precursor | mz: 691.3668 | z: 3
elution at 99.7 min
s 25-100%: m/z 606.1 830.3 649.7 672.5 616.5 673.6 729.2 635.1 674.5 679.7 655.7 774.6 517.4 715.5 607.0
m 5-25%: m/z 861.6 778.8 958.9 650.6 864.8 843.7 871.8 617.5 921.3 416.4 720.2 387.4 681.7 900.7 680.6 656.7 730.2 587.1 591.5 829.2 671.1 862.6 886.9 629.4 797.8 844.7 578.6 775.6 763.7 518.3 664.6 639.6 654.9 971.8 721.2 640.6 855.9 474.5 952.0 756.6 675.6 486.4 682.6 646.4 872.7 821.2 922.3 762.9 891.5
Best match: GLC(cam)GSC(pam)NKPIAGQVVTALGR (65%)
Neutral mass: 2071.079 Da
What each peak is:
- 416.4: y4
- 517.4: y5
- 616.5: y6
- 715.5: y7
- 843.7: y8
- 900.7: y9
- 971.8: y10
- 486.4: y10^2
- 591.5: y12^2
- 655.7: y13^2
- 871.8: y17^2
- 952.0: y18^2
- 635.1: y18^3
- 672.5: y19^3
- 891.5: b8
- 587.1: b11^2
- 679.7: b13^2
- 729.2: b14^2
- 778.8: b15^2
- 829.2: b16^2
- 864.8: b17^2
- 921.3: b18^2
- 518.3: y5 iso1
- 617.5: y6 iso1
- 844.7: y8 iso1

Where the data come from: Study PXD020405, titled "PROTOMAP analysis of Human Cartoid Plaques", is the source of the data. Organism: Homo sapiens. Experimental condition: material: carotid atherosclerotic plaque tissue; clinical group: carotid atherosclerosis; method: SDS-PAGE in-gel tryptic digest, label-free LC-MS/MS; fraction: gel band 11. Proteins were subjected to digestion with trypsin. Peptide fragmentation: CID. Expect fragment mass errors of up to 0.5 m/z.